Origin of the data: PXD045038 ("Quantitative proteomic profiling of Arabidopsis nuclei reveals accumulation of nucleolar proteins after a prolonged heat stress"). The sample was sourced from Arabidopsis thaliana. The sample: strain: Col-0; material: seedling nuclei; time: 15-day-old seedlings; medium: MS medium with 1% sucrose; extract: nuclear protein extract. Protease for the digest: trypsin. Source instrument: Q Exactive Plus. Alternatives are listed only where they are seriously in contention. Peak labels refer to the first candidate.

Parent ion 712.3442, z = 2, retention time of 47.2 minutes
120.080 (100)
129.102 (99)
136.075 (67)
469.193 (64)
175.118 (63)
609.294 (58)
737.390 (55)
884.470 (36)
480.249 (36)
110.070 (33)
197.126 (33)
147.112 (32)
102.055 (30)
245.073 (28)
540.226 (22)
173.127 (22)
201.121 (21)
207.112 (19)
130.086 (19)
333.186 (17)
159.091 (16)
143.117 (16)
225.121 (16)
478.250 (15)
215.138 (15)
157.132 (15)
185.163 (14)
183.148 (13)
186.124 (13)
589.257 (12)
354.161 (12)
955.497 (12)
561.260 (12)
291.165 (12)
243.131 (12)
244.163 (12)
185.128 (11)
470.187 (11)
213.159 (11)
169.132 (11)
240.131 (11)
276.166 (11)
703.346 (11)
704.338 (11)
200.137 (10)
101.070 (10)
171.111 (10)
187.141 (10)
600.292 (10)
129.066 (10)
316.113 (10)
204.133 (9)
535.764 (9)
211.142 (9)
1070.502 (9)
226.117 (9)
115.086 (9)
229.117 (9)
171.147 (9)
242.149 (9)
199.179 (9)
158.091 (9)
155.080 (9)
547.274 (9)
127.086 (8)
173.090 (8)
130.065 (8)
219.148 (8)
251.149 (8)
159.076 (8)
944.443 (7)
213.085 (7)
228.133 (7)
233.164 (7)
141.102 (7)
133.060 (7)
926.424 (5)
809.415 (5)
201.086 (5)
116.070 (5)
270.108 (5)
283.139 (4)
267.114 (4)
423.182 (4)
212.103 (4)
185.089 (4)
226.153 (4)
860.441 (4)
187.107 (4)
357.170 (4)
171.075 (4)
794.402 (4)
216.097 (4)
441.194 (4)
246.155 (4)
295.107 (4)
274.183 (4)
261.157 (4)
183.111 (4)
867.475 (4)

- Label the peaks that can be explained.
  175.118 is y1 +R; 246.155 is y2 +A; 333.186 is y3 +S; 480.249 is y4 +F; 609.294 is y5 +E; 737.390 is y6 +K; 884.470 is y7 +F; 955.497 is y8 +A; 478.250 is y8^2; 1070.502 is y9 +D; 535.764 is y9^2; 600.292 is y10^2 +E; 225.121 is b2 +[-17.0265]-QI; 354.161 is b3 +E; 469.193 is b4 +D; 540.226 is b5 +A; 944.443 is b8 +FKE; 158.091 is y1-17; 207.112 is b2-18; 926.424 is b8-18; 197.126 is a2; 441.194 is a4; 703.346 is parent-18^2; 316.113 is int EDA; 101.070 is imm Q; 102.055 is imm E; 120.080 is imm F

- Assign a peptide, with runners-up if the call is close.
  [-17.0265]-QIEDAFKEFSAR
Probability correct: 0.99
Alternative assignments: none in contention

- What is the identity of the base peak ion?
  It is imm F at m/z 120.080: the immonium ion of phenylalanine.